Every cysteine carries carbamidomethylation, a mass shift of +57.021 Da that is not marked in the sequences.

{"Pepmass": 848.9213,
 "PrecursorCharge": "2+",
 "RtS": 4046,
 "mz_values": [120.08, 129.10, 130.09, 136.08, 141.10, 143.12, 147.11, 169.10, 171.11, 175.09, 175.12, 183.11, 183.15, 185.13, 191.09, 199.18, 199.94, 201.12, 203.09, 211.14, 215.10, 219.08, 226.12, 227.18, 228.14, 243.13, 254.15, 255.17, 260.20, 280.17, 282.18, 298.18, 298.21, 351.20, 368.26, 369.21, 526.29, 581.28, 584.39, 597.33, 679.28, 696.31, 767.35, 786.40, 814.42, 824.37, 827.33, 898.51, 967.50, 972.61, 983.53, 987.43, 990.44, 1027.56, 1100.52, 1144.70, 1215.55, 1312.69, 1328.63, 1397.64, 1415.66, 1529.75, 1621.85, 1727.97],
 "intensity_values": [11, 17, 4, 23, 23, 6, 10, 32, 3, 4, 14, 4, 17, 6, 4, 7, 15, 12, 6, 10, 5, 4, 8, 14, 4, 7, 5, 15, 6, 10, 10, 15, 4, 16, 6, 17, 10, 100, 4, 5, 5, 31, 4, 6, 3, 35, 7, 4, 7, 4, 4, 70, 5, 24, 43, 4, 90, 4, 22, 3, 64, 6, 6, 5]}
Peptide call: APISIDIYGAN[Deamidated]GWYR
ID confidence: 99%
Modifications: deamidation on N11 | Chemical formula: C79H113N19O23 | Monoisotopic mass: 1695.8257 Da | Precursor error: +1.4 ppm | Share of listed intensity explained: 72% | Cleavages seen: 11 of 14 | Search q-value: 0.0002 | Measured neutral mass: 1695.828 Da | Order not shown by the fragments: A1-P2, G12-Y14
Assignments:
  136.08 Imm-Y
  141.10 a2
  169.10 b2
  175.12 y1
  183.11 internal IS-H2O
  183.15 internal PI-CO
  201.12 internal IS
  211.14 internal PI
  280.17 internal PIS-H2O
  282.18 b3
  298.18 internal PIS
  351.20 b4-H2O
  369.21 b4
  526.29 internal PISID
  581.28 y4
  597.33 b6
  679.28 y5-NH3
  696.31 y5
  767.35 y6
  824.37 y7
  987.43 y8
  1100.52 y9
  1215.55 y10
  1328.63 y11
  1397.64 y12-H2O
  1415.66 y12

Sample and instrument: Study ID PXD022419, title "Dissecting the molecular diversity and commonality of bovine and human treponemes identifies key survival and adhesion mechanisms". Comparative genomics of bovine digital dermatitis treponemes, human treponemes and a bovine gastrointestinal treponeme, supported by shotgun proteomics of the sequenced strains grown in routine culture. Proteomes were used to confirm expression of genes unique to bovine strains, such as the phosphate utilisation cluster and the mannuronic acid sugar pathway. Cell pellets lysed in SDS/DTT with heating and sonication, FASP digestion with trypsin, desalted; nanoLC on a 50 cm C18 column with a 90 min gradient; Q Exactive data-dependent top-10 HCD. Sample conditions: organism: Treponema phagedenis; material: cell pellet. The enzyme used for digestion was trypsin. Recorded on Q Exactive.